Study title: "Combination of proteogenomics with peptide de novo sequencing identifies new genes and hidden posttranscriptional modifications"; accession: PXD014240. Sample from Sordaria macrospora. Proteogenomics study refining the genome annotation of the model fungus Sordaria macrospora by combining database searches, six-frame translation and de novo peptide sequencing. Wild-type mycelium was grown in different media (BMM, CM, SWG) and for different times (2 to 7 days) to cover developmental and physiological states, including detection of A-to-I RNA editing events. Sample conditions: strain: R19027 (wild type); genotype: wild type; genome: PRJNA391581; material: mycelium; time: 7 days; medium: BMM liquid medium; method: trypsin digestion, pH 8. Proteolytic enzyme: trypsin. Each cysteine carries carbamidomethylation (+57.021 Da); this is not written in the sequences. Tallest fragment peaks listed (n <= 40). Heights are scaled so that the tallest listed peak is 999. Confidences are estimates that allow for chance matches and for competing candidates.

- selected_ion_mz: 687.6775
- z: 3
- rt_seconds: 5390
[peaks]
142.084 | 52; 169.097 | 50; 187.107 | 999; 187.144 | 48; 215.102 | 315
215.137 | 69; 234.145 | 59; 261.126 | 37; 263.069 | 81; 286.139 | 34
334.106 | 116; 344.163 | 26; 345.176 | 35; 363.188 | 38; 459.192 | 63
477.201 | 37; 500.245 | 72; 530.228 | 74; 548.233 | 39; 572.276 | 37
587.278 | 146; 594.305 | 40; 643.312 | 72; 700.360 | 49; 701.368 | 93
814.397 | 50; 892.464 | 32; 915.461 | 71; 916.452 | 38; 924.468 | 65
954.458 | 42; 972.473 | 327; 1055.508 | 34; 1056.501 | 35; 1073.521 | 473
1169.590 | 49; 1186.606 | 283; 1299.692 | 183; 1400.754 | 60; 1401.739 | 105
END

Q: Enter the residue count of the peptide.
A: 19 residues in total.

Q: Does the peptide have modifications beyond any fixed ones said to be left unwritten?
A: Yes, record oxidation on M5.

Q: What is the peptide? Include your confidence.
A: DVADM(ox)LTLLTGTNLSHESK
Confidence in the match: 99%

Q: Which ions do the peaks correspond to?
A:
187.107 a2
1073.521 y10
972.473 y9
215.102 b2
1186.606 y11
1299.692 y12
587.278 y5
334.106 int. ADM(ox)
263.069 int. DM(ox)
500.245 y4
915.461 y8
215.137 int. LT
234.145 y2
814.397 y7
700.360 y6
1169.590 y11-NH3
187.144 int. LT-CO
954.458 y9-H2O
363.188 y3
261.126 int. M(ox)L
477.201 int. DM(ox)LT
1056.501 y10-NH3
345.176 y3-H2O
286.139 b3
1055.508 y10-H2O

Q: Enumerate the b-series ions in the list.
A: b2 and b3.

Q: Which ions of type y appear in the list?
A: y2, y3, y4, y5, y6, y7, y8, y9, y10, y11 and y12.

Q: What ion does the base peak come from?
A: The signal at m/z 187.107 is annotated a2: the first 2 residues (DV), charge 1+, minus CO.

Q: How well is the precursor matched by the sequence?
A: Error in ppm: +0.5 (calculated m/z 687.6771).